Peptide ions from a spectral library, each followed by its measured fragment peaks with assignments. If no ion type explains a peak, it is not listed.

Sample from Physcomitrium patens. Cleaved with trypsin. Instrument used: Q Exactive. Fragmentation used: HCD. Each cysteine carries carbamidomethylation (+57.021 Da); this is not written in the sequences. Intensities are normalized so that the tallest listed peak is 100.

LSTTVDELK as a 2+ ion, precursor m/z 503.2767
(102.055,11) [Imm-E]|(129.102,20) [y1-18]|(130.086,11) [y1-17]|(147.113,15) [y1]|(173.128,100) [a2]|(201.123,38) [b2]|(260.196,19) [y2]|(603.333,24) [y5]
(704.379,22) [y6]|(805.436,34) [y7]|(892.455,28) [y8]
Est. probability: 99%

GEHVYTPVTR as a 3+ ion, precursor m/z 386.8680
(102.055,20) [Imm-E]|(110.072,36) [Imm-H]|(136.076,94) [Imm-Y]|(158.092,9) [y1-17]|(169.133,25) [internal PV-28]|(175.119,66) [y1]|(197.128,35) [internal PV]|(236.648,52) [y4^2]
(259.140,16) [y2-17]|(276.166,52) [y2]|(306.120,10) [b3-18]|(324.130,35) [b3]|(375.234,48) [y3]|(395.200,8) [a4]|(423.198,19) [b4]|(472.287,100) [y4]
(573.334,21) [y5]
Est. probability: 99%

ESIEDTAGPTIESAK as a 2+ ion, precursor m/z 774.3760
(102.055,19) [a1]|(189.087,13) [a2]|(199.072,50) [b2-18]|(215.140,26) [internal TI]|(217.082,40) [b2]|(305.180,16) [y3]|(312.154,48) [b3-18]|(434.220,38) [y4]
(745.406,30) [y7]|(802.429,100) [y8]|(873.460,50) [y9]|(974.512,22) [y10]|(1089.543,39) [y11]|(1218.587,36) [y12]
Est. probability: 99%

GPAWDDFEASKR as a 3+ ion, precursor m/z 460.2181
(102.055,22) [Imm-E]|(120.081,100) [Imm-F]|(127.087,85) [a2]|(137.072,10) [b2-18]|(141.067,7) [internal AS-18]|(155.082,73) [b2]|(159.077,24) [internal AS]|(159.092,36) [Imm-W]
(175.119,19) [y1]|(226.118,7) [b3]|(230.128,22) [internal AW-28]|(231.146,10) [y4^2]|(258.123,20) [internal AW]|(348.156,7) [internal FEA]|(369.203,14) [y6^2]|(390.246,19) [y3]
(441.207,11) [y11^3]|(470.205,8) [internal PAWD]|(568.753,21) [y9-17^2]|(577.267,18) [y9^2]|(590.322,30) [y5]|(612.779,8) [y10^2]|(737.394,11) [y6]|(852.423,14) [y7]
(967.458,40) [y8]
Est. probability: 99%